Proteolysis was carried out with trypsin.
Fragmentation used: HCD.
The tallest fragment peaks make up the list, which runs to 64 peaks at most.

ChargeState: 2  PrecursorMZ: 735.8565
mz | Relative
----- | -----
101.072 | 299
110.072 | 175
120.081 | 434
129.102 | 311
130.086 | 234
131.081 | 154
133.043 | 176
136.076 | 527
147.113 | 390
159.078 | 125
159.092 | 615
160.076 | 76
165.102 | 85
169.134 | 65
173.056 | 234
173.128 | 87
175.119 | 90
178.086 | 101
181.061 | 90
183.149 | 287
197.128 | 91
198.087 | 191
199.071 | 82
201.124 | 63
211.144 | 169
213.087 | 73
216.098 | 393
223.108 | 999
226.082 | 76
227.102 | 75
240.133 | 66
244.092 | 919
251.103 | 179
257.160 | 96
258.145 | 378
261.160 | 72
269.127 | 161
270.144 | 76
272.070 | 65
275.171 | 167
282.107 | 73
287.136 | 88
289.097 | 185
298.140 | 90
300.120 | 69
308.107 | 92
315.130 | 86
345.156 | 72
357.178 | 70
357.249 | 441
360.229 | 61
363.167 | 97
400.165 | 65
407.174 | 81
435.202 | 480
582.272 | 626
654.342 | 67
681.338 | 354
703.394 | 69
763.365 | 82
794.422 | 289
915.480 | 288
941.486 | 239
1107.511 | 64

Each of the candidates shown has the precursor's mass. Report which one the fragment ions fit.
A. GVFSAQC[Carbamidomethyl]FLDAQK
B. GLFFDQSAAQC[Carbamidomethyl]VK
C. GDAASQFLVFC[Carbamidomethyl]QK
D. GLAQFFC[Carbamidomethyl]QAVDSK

Option: C; peptide: GDAASQFLVFC[Carbamidomethyl]QK. The matched b and y ions number 2 for A, 2 for B, 10 for C and 1 for D.

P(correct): 0.99
What each peak is:
244.092,b(3)
582.272,y(4)
435.202,y(3)
120.081,F immonium
216.098,a(3)
147.113,y(1)
258.145,y(2)-NH3
681.338,y(5)
129.102,y(1)-H2O
101.072,Q immonium
794.422,y(6)
941.486,y(7)
173.056,b(2)
130.086,y(1)-NH3
289.097,int(C[Carbamidomethyl]Q)
133.043,C(cam) immonium
275.171,y(2)
131.081,int(AS-CO)
159.078,int(AS)
363.167,int(SQF)
257.160,y(2)-H2O
308.107,int(FC[Carbamidomethyl])
287.136,a(4)
315.130,b(4)
407.174,int(VFC[Carbamidomethyl])
226.082,b(3)-H2O
345.156,int(SQF-H2O)
261.160,int(FL)
360.229,int(FLV)